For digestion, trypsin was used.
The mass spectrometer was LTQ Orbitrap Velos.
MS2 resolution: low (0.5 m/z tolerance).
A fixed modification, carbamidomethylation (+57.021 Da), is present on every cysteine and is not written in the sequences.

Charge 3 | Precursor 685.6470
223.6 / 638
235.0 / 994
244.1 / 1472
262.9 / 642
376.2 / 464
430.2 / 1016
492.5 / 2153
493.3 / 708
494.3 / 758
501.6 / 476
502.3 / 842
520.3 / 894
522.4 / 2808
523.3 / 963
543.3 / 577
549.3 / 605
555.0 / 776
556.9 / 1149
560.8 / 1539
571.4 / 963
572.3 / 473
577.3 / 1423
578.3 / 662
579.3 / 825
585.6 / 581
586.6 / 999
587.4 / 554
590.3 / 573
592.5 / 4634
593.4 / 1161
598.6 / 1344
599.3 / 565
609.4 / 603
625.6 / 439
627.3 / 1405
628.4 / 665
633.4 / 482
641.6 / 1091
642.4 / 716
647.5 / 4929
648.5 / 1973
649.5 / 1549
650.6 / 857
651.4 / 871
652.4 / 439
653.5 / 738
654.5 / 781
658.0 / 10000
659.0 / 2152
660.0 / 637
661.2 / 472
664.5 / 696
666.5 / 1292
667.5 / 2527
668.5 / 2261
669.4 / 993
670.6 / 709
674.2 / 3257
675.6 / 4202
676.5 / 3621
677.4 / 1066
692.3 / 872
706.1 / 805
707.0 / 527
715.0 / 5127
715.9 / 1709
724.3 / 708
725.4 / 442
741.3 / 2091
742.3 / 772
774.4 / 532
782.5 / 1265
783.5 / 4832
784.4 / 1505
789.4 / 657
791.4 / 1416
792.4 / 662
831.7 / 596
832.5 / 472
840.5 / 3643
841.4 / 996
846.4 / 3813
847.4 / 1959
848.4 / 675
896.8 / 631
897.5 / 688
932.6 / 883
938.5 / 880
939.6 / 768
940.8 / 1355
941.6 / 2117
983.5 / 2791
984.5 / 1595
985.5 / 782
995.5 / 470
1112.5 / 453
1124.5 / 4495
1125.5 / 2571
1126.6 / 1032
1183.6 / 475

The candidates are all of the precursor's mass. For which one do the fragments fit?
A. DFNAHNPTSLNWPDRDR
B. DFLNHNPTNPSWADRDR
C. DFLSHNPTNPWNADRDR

B

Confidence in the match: confident
Marked peaks: y11²⁺ at 658.0; y12²⁺ at 715.0; y16³⁺ at 647.5; y13²⁺ at 783.5; y14²⁺ at 840.5; b6 at 741.3; y14³⁺ at 560.8; b5 at 627.3; b16²⁺ at 940.8; y15³⁺ at 598.6; a2 at 235.0; b6+i at 742.3; b6-NH3 at 724.3; b5+i at 628.4; y4-H2O at 543.3; b3 at 376.2